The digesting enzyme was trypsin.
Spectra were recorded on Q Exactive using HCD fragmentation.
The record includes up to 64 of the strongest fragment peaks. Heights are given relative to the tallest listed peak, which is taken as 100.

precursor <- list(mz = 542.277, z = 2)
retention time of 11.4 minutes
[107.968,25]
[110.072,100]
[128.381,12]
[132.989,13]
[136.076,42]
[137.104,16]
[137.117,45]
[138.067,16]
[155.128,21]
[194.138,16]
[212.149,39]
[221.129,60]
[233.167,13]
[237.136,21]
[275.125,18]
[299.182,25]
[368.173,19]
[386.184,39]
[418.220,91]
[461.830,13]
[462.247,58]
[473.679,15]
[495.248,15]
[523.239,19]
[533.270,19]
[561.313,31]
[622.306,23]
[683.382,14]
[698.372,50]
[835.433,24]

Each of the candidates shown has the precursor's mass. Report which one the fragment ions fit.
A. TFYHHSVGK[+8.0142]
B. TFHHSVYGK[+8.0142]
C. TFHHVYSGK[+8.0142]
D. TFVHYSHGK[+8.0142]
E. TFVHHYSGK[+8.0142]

Option: C; peptide: TFHHVYSGK[+8.0142]. b and y ion matches: 5 for A, 8 for B, 11 for C, 5 for D and 7 for E.

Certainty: high
Fragment matches: imm H 110.072, y7^2 418.220, a2 221.129, y4 462.247, y6 698.372, y1-18 137.117, imm Y 136.076, y2 212.149, b3 386.184, y5 561.313, y3 299.182, y7 835.433, b5 622.306, int(HV) 237.136, y1 155.128, b4 523.239, b3-18 368.173, prec-18^2 533.270, int(HH) 275.125, y2-18 194.138, a4 495.248